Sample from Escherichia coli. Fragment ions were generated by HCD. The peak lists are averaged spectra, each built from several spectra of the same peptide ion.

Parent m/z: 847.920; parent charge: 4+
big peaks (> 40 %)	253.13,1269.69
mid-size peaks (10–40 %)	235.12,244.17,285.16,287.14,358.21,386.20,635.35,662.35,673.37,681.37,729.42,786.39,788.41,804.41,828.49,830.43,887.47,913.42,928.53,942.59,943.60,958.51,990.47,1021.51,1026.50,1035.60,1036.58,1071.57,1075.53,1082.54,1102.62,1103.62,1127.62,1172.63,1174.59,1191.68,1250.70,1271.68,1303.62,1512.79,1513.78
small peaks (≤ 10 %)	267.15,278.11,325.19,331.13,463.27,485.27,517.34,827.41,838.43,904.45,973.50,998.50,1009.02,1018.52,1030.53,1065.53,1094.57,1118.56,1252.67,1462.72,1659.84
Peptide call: NVAQEYLNGHIPGAVFFDIEALSDHTSPLPH
Estimated probability: 90%
Mods: none | Elemental formula: C154H226N40O47 | Matched intensity: 21% | Backbone bonds with an ion: 9 of 30 | From protein: 3-mercaptopyruvate sulfurtransferase (sseA, P31142) | Location: 37-67 | Stretches of unproven order: N1-A3, Q4-I11, P12-G13, A14-I19, A21-L22, S23-D24, H25-S27, P28-L29, P30-H31
Peak labels: [(235.12, "y2-H2O"), (253.13, "y2"), (267.15, "b3-H2O"), (285.16, "b3"), (325.19, "internal PGAV"), (463.27, "y4"), (788.41, "y7"), (990.47, "y9"), (998.50, "y18++"), (1075.53, "y20++"), (1174.59, "y11"), (1303.62, "y12")]